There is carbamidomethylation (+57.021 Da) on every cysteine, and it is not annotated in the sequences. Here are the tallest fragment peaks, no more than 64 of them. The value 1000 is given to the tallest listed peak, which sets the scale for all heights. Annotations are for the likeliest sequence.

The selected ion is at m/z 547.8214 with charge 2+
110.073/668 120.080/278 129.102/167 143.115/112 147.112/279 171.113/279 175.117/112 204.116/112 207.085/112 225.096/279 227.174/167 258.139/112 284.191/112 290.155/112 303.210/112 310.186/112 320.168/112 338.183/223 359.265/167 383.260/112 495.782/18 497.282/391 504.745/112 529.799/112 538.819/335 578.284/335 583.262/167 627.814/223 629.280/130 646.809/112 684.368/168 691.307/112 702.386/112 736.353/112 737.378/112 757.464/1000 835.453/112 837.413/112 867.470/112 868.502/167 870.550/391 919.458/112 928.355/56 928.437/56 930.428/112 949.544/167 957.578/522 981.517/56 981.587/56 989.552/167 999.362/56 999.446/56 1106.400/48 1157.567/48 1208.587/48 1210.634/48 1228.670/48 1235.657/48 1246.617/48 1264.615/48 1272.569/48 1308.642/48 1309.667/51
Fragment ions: y1 = 147.112, y3 = 359.265, y7 = 757.464, y8 = 870.550, y9 = 957.578, b2 = 225.096, b3 = 338.183, b8 = 835.453, y1-H2O = 129.102, b2-H2O = 207.085, b3-H2O = 320.168, a3 = 310.186, prec-H2O++ = 538.819, H immonium = 110.073, F immonium = 120.080
Top hit: HSLPPGFVLK 99%
Molecular formula: C53H83N13O12
Error: -0.2 ppm
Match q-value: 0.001
Measured neutral mass: 1093.628 Da
Order not shown by the fragments: P4-F7

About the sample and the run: Proteins were digested with trypsin. The instrument used was TripleTOF 6600+.